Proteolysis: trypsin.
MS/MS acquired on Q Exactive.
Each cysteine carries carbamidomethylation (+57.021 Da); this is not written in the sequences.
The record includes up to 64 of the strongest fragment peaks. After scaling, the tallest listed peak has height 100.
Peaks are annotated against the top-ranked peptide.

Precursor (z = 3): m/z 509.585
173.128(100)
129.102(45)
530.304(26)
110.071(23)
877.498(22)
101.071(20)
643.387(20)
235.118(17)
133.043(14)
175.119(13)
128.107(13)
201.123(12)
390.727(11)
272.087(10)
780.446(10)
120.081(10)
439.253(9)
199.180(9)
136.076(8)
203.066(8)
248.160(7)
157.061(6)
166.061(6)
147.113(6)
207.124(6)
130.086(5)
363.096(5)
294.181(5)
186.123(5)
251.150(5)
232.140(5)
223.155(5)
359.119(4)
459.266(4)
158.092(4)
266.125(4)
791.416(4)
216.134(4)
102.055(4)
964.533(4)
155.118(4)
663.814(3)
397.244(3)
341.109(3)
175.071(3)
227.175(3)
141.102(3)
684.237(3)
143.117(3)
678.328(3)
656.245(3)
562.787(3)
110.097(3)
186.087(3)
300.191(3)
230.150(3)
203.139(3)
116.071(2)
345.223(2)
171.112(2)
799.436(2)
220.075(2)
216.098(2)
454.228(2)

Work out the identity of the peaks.
immonium H = 110.071; immonium C(cam) = 133.043; internal IG-CO = 143.117; y1-NH3+ = 158.092; internal IG = 171.112; a2+ = 173.128; internal SD-CO = 175.071; y1+ = 175.119; internal AN = 186.087; b2+ = 201.123; internal SD = 203.066; internal PH-CO = 207.124; internal HI-CO = 223.155; y2+ = 232.140; internal PH = 235.118; internal HI = 251.150; y3+ = 345.223; internal SDC = 363.096; y7++ = 390.727; y8++ = 439.253; y4+ = 459.266; y5+ = 530.304; y10++ = 562.787; y6+ = 643.387; y12++ = 663.814; y7+ = 780.446; y8+ = 877.498; y9+ = 964.533

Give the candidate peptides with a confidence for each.
TVSDCSPHIANIGR
Chance of being right: 0.99

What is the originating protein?
F-actin-capping protein subunit beta (CAPZB, A0A5F5PR53), residues 202 to 215.

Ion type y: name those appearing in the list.
y1, y2, y3, y4, y5, y6, y7, y8, y9, y10 and y12.